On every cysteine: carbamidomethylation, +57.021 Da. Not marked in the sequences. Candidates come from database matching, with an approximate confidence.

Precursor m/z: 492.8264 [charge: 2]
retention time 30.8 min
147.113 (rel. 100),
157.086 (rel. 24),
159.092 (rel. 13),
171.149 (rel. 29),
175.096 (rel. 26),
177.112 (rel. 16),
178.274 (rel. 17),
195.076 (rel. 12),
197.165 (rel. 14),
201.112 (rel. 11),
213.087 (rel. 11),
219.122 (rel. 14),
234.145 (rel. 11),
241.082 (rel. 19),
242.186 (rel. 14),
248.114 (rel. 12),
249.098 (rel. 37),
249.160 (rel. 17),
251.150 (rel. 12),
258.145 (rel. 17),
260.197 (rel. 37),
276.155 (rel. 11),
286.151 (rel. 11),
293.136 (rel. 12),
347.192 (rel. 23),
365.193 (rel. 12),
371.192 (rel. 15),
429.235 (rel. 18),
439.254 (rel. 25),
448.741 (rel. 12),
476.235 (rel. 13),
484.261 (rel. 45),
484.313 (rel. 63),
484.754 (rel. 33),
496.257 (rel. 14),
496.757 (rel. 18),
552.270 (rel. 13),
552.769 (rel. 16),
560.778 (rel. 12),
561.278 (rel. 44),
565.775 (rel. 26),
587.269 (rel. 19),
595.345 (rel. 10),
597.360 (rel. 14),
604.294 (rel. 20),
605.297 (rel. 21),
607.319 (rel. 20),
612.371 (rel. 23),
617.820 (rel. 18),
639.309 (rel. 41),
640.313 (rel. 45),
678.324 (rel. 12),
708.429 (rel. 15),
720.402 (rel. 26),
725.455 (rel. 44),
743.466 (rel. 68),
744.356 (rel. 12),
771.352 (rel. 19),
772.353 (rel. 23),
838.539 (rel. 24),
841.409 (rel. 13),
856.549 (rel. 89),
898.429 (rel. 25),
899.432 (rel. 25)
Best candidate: KLEQLLIK
Conf.: 75%
Other contenders: KLEQLLLK - 20%
I/L variants: identical fragment masses.
Ions assigned (best match): {"y1": 147.113, "y2": 260.197, "y6": 743.466, "y7": 856.549, "b2": 242.186, "b5": 612.371, "b6": 725.455, "b7": 838.539, "b5-17": 595.345, "b6-17": 708.429, "precursor-17^2+": 484.313, "internal-LEQ": 371.192}

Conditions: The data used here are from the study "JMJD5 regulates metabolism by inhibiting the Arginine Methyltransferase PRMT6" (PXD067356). The study's record names Homo sapiens and Mus musculus. Sample conditions: genotype: JMJD5 wild type. Digested with trypsin. Instrument = Orbitrap Fusion Lumos; fragmentation = HCD.